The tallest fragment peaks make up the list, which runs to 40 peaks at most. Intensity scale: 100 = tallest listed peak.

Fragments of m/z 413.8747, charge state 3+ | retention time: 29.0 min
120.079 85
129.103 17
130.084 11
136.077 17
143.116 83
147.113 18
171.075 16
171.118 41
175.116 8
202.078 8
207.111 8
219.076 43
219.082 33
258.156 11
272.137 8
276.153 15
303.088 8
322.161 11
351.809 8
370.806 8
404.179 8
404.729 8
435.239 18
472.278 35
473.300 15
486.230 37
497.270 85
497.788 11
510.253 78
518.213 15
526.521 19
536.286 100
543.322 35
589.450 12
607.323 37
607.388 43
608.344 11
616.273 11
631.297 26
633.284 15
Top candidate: AVSNNFATLM(ox)R
Certainty: 0.99
Other contenders: nothing close
Modified residues: oxidation on M10
Formula: C52H86N16O17S
Calculated monoisotopic mass: 1238.6078 Da
Error: -4.4 ppm
Share of listed intensity explained: 47%
Stretches of unproven order: A1-V2, S3-N5
Assigned peaks:
120.079	imm F
143.116	a2
171.118	b2
175.116	y1
202.078	internal-SN
258.156	y2-CH4SO
322.161	y2
435.239	y3
486.230	b5
536.286	y4
543.322	y5-CH4SO
607.323	y5
616.273	b6-NH3
633.284	b6

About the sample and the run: The sample was prepared from Vitis vinifera. Conditions of this sample: material: leaf apoplastic fluid; extract: apoplastic proteins, methanol/ammonium acetate precipitated, in-gel trypsin digest. enzyme=trypsin. Spectra from TripleTOF 6600.